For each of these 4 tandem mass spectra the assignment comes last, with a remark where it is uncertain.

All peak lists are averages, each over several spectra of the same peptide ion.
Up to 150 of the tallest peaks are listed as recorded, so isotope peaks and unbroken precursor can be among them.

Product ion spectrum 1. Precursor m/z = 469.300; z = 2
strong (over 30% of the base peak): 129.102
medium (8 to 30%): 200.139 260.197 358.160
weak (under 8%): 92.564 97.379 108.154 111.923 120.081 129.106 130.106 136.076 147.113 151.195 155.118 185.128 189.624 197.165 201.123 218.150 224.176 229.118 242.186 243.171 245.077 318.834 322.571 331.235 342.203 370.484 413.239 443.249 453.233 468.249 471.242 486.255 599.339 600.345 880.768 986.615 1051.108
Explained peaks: y1 +K at 147.113; y2 +A at 218.150; y3 +L at 331.235; b2 +KA at 200.139; y1-H2O at 129.102; y2-NH3 at 201.123; y4-NH3 at 443.249; y1-H2O+i at 130.106
Top candidate: KAK[Label:13C(6)15N(2)]AAELAK 0.90
Modifications: a heavy SILAC label on K3; Theoretical neutral mass: 936.5848 Da; Order not shown by the fragments: K1-A2, K3-E6

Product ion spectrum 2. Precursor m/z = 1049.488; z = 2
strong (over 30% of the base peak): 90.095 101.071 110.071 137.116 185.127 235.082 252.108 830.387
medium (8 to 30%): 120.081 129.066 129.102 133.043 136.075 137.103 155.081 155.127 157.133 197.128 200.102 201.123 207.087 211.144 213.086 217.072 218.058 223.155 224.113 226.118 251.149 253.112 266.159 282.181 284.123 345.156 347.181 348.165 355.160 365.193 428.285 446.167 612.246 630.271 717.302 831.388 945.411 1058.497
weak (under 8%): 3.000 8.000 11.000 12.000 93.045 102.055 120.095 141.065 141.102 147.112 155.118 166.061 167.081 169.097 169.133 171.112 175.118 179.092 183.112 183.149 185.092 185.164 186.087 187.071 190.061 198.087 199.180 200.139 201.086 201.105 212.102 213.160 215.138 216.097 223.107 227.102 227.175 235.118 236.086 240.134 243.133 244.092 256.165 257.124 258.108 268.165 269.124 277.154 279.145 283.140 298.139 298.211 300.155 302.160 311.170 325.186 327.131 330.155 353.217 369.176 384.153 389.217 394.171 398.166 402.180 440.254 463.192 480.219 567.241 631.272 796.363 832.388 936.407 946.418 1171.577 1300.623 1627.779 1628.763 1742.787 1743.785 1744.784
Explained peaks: y1 +R at 175.118; b2 +NH at 252.108; b3 +L at 365.193; b4 +N[Deamidated] at 480.219; b2-NH3 at 235.082; b3-H2O at 347.181; b3-NH3 at 348.165; b4-NH3 at 463.192; a2 at 224.113; imm. E at 102.055; imm. H at 110.071; imm. C(cam) at 133.043; b2-NH3+i at 236.086; b2+i at 253.112
Top candidate: NHLN[Deamidated]GN[Deamidated]GVEIIDISPMGC[Carbamidomethyl]R 0.60 / something else 0.40

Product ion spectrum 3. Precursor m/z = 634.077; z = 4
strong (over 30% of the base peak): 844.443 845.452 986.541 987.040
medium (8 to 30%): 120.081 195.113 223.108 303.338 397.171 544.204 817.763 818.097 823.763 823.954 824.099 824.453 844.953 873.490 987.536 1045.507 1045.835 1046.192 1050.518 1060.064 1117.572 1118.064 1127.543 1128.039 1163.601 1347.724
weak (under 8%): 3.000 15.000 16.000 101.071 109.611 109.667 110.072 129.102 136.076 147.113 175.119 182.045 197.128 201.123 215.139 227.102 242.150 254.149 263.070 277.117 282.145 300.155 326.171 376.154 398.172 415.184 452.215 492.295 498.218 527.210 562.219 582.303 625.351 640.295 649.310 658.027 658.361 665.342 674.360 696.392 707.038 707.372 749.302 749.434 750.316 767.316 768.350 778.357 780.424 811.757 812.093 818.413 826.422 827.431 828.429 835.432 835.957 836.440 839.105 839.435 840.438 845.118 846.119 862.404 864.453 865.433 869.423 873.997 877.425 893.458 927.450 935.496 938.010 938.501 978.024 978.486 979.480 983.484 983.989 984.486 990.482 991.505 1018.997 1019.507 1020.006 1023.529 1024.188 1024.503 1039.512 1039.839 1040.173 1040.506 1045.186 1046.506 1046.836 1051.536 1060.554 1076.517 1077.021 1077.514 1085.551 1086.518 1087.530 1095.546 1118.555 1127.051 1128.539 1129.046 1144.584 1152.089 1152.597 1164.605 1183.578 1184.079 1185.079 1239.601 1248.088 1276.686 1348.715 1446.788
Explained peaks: y1 +R at 175.119; y4 +GFL at 492.295; y6 +KE at 749.434; y7 +D at 864.453; y8 +A at 935.496; y9 +D at 1050.518; y10 +L at 1163.601; y10²⁺ at 582.303; y11 +I at 1276.686; y12 +A at 1347.724; y12²⁺ at 674.360; y13 +V at 1446.788; y15²⁺ +SL at 823.954; y16²⁺ +V at 873.490; y17²⁺ +E at 938.010; y18²⁺ +P at 986.541; y18³⁺ at 658.027; y19²⁺ +M[Oxidation] at 1060.064; y19³⁺ at 707.038; y20²⁺ +D at 1117.572; b3 +EGL at 300.155; b4 +D at 415.184; b5 +M[Oxidation] at 562.219; y18-NH3²⁺ at 978.024; y19-NH3²⁺ at 1051.536; b3-H2O at 282.145; b4-H2O at 397.171; b5-CH4SO at 498.218; b5-H2O at 544.204; b12-H2O at 1239.601; internal SL at 201.123; internal PE at 227.102; internal DM[Oxidation] at 263.070; internal PEV at 326.171; internal LDM[Oxidation] at 376.154; internal PEVSLV at 625.351; imm. F at 120.081; b4-H2O+i at 398.172; y18³⁺+i at 658.361; y19³⁺+i at 707.372; y15²⁺+i at 824.453; y16²⁺+i at 873.997; y17²⁺+i at 938.501; y18²⁺+i at 987.040; y18²⁺+2i at 987.536; y19²⁺+i at 1060.554; y20²⁺+i at 1118.064; y20²⁺+2i at 1118.555; y10+i at 1164.605; y12+i at 1348.715
Top candidate: EGLDM[Oxidation]PEVSLVAILDADKEGFLR 0.99
Modifications: oxidation on M5; Theoretical neutral mass: 2532.2782 Da; Order not shown by the fragments: E1-L3, S9-L10, K18-E19, G20-L22

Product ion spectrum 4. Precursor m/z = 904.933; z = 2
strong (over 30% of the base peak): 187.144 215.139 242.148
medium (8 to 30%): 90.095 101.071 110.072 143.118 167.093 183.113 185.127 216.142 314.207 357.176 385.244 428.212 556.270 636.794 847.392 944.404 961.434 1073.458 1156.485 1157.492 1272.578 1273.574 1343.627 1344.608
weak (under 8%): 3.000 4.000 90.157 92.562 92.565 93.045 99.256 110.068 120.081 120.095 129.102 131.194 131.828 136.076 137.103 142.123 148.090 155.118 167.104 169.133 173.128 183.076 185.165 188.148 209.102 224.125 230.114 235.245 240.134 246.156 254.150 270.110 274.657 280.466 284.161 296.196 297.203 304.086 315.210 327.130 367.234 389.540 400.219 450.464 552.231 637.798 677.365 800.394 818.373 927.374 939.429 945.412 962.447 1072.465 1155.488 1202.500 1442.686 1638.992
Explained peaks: b2 +TL at 215.139; b3 +V at 314.207; b4 +A at 385.244; b3-H2O at 296.196; b4-H2O at 367.234; a2 at 187.144; imm. Q at 101.071; imm. Y at 136.076; a2+i at 188.148; b2+i at 216.142; b3+i at 315.210
Top candidate: TLVAVM[Carbamidomethyl]ENYQQADGR[Carbamidomethyl] 0.55 / something else 0.45

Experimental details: The origin of the sample is Escherichia coli. These are HCD spectra.